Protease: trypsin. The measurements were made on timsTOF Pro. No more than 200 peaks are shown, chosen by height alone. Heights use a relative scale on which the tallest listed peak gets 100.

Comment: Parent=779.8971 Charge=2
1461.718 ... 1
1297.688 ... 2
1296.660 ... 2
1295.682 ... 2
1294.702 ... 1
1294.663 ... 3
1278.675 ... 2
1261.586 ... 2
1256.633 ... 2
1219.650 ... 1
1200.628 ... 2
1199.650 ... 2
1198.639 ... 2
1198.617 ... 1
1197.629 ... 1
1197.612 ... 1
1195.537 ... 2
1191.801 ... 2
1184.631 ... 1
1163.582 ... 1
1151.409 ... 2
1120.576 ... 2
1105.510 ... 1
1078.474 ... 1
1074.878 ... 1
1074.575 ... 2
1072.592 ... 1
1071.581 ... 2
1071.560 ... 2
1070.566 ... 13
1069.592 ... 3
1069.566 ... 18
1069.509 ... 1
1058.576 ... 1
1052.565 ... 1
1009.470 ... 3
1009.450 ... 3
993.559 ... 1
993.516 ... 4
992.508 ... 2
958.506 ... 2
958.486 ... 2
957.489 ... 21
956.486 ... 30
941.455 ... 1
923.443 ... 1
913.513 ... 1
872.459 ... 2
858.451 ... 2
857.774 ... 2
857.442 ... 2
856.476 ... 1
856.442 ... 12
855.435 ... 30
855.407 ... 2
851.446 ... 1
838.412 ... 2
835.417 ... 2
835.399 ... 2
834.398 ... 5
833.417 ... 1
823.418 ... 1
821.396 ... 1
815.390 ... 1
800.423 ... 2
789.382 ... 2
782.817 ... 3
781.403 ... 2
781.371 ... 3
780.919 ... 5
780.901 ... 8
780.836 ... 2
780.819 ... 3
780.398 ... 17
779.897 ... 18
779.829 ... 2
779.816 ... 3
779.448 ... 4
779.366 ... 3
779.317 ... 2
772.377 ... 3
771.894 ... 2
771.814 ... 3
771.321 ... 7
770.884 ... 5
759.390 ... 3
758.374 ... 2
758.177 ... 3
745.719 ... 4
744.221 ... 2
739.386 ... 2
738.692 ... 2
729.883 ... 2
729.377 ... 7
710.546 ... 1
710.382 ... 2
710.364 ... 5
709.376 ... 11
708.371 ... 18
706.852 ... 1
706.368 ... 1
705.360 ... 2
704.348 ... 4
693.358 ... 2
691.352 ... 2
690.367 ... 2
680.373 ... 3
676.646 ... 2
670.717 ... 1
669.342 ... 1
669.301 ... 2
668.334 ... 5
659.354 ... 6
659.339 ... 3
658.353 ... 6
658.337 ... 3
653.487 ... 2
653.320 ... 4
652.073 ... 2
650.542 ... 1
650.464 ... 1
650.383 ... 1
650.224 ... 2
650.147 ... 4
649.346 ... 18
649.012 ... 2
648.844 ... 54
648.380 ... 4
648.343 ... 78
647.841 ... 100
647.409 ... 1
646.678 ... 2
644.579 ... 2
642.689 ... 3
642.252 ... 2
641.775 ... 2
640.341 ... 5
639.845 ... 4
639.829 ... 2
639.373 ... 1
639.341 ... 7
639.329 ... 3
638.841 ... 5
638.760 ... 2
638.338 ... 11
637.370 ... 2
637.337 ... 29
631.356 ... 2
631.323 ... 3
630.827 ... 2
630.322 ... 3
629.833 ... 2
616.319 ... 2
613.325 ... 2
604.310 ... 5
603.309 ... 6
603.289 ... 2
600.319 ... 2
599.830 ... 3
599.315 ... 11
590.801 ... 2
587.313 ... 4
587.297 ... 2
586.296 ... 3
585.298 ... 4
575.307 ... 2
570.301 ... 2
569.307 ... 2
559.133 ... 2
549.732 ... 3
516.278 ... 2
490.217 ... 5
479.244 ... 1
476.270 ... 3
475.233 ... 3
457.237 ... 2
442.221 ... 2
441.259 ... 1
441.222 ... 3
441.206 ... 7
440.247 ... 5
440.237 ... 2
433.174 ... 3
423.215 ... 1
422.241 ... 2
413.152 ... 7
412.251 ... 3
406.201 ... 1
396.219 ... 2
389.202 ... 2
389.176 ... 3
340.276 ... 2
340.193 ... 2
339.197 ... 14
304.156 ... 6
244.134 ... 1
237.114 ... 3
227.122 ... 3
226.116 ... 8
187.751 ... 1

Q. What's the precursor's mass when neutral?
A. 1557.780 Da, from (m/z − 1.00728) × 2.

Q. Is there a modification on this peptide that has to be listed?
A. The answer is no.

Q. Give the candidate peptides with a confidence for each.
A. TYPQLTFAPVHER, probability 99%

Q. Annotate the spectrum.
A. {"304.156": "y2", "441.222": "y3", "637.337": "y5", "708.371": "y6", "855.435": "y7", "956.486": "y8", "1069.592": "y9", "1197.629": "y10", "599.315": "y10^2", "1294.663": "y11", "647.841": "y11^2", "729.377": "y12^2", "490.217": "b4", "603.309": "b5", "704.348": "b6", "690.367": "y6-H2O", "691.352": "y6-NH3", "838.412": "y7-NH3", "590.801": "y10-NH3^2", "639.329": "y11-NH3^2", "585.298": "b5-H2O", "833.417": "b7-H2O", "834.398": "b7-NH3", "770.884": "p-H2O^2", "779.897": "p^2", "226.116": "internal PQ", "339.197": "internal PQL", "389.176": "internal YPQ", "440.247": "internal PQLT", "587.313": "internal PQLTF", "658.353": "internal PQLTFA", "227.122": "internal PQ iso1", "586.296": "b5-H2O iso1", "587.297": "b5-H2O iso2", "604.310": "b5 iso1", "638.338": "y5 iso1", "639.829": "y11-NH3^2 iso1", "648.343": "y11^2 iso1", "648.844": "y11^2 iso2", "649.346": "y11^2 iso3", "709.376": "y6 iso1", "710.382": "y6 iso2", "729.883": "y12^2 iso1", "780.398": "p^2 iso1", "780.901": "p^2 iso2", "781.403": "p^2 iso3", "835.399": "b7-NH3 iso1", "856.442": "y7 iso1", "857.442": "y7 iso2", "858.451": "y7 iso3", "957.489": "y8 iso1", "958.486": "y8 iso2"}

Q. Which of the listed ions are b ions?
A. b4, b5 and b6.

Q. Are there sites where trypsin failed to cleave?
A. Zero missed sites.